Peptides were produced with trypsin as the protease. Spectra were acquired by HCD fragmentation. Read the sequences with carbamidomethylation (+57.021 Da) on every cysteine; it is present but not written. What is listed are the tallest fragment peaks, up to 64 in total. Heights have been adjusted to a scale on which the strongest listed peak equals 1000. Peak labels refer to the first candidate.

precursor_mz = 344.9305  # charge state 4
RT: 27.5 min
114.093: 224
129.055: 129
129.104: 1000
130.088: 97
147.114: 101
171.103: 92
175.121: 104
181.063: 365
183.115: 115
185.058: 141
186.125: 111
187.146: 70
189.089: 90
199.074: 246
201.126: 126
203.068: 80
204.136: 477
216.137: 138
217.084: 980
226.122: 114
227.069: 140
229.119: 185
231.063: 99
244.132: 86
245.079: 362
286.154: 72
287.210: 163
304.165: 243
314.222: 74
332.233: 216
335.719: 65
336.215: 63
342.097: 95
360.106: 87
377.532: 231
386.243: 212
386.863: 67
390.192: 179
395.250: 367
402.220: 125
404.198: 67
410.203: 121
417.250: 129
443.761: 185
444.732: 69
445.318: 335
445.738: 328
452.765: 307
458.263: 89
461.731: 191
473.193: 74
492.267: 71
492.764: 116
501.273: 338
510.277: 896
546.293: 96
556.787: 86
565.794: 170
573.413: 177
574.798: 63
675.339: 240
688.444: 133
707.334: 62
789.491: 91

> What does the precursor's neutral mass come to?
1375.693 Da, found by subtracting 1.00728 from the m/z and multiplying the difference by 4.

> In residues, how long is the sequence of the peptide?
Its length is 12 residues.

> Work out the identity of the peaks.
129.10 (y1-H2O), 510.28 (y9^2), 204.14 (y2), 395.25 (y7^2), 501.27 (y9-H2O^2), 445.32 (y4), 452.77 (y8^2), 332.23 (y3), 386.24 (y7-H2O^2), 229.12 (b2), 443.76 (y8-H2O^2), 573.41 (y5), 565.79 (y10-H2O^2), 287.21 (y5^2), 688.44 (y6), 201.13 (a2), 186.13 (y2-H2O), 147.11 (y1), 130.09 (y1-NH3), 342.10 (internal DED-H2O), 789.49 (y7), 458.26 (internal TDKL), 360.11 (internal DED), 314.22 (y3-H2O), 473.19 (b4), 335.72 (y6-H2O^2), 336.22 (y6-NH3^2), 574.80 (y10^2)

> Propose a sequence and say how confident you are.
{"LDEDDTDKLKGK": "99%"}